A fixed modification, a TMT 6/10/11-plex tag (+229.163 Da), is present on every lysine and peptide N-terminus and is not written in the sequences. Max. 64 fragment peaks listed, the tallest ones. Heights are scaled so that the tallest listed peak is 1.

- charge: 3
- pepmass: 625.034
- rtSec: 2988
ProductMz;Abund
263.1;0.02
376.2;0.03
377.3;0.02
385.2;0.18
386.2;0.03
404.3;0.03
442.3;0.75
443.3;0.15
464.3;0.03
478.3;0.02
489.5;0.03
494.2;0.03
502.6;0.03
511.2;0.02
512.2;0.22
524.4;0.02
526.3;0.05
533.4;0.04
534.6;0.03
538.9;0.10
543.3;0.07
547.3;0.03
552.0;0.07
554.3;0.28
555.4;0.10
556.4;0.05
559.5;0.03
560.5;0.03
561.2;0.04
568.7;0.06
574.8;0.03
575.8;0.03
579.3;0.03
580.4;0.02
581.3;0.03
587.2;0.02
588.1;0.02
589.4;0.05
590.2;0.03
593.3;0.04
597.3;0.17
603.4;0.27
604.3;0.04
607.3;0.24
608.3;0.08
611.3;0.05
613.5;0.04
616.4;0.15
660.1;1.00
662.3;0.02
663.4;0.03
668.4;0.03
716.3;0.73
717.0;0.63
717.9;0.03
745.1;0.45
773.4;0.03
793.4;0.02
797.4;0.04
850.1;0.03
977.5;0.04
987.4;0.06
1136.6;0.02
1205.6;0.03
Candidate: GIFPEGFVELLGPLR, probability 99%
Calculated mass: 1872.0712 Da
Share of listed intensity explained: 57%
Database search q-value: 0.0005
From protein: Dynamin-binding protein (DNMBP, Q6XZF7)
Taxon: Homo sapiens
Residues the ladder does not order: G1-F3, P4-E5, G6-F7, P13-L14
Peak identities: y(3) = 385.2, y(3) 13C = 386.2, y(4) = 442.3, y(4) 13C = 443.3, b(7)^2 = 489.5, b(8)^2 = 538.9, b(3) = 547.3, b(9)^2 = 603.4, a(4) = 616.4, b(10)^2 = 660.1, y(6) = 668.4, b(11)^2 = 716.3, b(12)^2 = 745.1, b(5) = 773.4, y(7) = 797.4, b(14)^2 = 850.1, b(7) = 977.5, b(9) = 1205.6

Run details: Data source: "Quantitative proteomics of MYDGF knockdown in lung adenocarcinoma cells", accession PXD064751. The sample under study is from Homo sapiens. The study examines which biological processes MYDGF regulates in lung cells, following its identification as a candidate regulator in EGFR wild-type lung adenocarcinoma. Cells from a normal lung fibroblast line, an EGFR wild-type and an EGFR-mutant adenocarcinoma line were treated with control or MYDGF siRNA and compared by TMT 6-plex proteomics. All six runs are strong cation exchange fractions of one pooled TMT mix. Enzyme used for proteolysis: trypsin. Instrument: Orbitrap Fusion Lumos, CID. Low-resolution MS/MS; allow 0.5 m/z on fragment masses.